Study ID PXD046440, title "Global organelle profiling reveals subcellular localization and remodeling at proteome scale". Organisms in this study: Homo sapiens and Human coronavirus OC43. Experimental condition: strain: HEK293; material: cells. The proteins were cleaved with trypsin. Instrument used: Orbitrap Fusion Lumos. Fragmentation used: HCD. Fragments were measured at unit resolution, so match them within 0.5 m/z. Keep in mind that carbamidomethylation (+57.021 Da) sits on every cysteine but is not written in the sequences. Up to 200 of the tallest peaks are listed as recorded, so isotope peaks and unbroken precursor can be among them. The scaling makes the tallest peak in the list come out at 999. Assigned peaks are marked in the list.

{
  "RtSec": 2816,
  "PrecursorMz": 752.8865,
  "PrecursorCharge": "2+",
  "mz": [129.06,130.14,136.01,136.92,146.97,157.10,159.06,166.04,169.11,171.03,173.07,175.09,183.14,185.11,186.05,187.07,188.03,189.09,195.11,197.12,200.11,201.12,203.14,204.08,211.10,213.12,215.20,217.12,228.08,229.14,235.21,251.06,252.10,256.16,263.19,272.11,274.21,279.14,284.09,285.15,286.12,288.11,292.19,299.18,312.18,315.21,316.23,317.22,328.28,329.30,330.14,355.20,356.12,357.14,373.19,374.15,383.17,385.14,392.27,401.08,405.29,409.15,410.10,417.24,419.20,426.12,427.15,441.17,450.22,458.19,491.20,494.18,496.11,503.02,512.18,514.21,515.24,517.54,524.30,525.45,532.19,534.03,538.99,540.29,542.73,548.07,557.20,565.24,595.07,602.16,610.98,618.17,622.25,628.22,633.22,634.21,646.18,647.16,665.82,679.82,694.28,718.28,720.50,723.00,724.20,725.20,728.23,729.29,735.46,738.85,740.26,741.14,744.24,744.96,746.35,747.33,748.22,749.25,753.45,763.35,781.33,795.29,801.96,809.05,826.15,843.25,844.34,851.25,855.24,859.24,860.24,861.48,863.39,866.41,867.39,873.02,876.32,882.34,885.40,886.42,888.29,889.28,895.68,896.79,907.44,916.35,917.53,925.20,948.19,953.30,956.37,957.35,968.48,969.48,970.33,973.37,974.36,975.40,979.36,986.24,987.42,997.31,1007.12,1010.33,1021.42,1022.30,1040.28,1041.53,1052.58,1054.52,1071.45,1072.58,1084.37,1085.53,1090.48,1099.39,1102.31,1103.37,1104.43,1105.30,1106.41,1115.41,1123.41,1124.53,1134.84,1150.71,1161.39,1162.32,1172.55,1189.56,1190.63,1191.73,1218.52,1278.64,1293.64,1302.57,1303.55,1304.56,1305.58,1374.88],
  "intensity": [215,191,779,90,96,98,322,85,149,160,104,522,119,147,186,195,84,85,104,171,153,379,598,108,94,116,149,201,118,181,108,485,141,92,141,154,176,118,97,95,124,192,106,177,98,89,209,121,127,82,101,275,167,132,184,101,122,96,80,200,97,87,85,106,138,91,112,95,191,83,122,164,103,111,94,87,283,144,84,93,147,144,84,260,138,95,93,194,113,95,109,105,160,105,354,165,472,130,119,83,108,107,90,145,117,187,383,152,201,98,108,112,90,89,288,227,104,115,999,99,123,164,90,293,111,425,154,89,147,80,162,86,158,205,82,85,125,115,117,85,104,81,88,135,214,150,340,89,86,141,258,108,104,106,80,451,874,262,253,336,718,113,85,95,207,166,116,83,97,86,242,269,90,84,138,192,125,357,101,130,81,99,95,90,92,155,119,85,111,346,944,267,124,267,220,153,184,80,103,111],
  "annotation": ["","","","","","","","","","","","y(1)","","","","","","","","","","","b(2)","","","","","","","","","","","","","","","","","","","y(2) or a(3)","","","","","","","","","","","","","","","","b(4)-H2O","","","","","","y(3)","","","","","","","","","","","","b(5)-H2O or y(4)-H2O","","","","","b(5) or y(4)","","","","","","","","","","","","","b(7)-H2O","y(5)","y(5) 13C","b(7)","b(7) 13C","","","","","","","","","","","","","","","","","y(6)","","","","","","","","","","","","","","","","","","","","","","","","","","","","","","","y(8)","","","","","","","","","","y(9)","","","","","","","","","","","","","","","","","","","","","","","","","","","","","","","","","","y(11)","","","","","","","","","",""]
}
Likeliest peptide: MAISEGGLLTDEIR (prob. 0.99)
Mods: none
Theoretical neutral mass: 1503.7603 Da
Precursor error: -1.2 ppm
Bond coverage: 9 of 13
Protein match: TBC1 domain family member 20 (TBC1D20, Q96BZ9)
Organism: Homo sapiens
Precursor neutral mass: 1503.758 Da
Order taken from the database: M1-A2, S4-E5, T10-D11, E12-I13